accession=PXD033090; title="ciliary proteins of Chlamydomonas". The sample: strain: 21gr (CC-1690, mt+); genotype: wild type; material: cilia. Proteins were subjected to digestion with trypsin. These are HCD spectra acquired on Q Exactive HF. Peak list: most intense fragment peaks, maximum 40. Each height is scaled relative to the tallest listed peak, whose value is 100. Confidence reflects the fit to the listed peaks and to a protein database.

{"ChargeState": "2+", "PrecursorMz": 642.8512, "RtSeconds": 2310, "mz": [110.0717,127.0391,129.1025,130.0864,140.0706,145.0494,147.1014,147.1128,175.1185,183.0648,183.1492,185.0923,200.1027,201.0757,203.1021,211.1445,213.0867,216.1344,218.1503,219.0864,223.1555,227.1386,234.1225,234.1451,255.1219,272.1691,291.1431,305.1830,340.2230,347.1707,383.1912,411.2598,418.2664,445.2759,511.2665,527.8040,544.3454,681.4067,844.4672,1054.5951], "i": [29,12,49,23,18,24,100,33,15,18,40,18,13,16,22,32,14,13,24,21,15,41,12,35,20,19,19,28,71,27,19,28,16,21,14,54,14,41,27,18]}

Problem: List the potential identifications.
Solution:
- ETPLYHVVQAK	99%

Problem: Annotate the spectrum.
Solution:
110.0717: imm H
129.1025: y1-H2O
130.0864: y1-NH3
147.1128: y1
203.1021: a2
213.0867: b2-H2O
218.1503: y2
445.2759: y4
511.2665: internal PLYH
527.8040: y9^2+
544.3454: y5
681.4067: y6
844.4672: y7
1054.5951: y9

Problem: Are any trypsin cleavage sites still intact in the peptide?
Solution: Zero missed sites.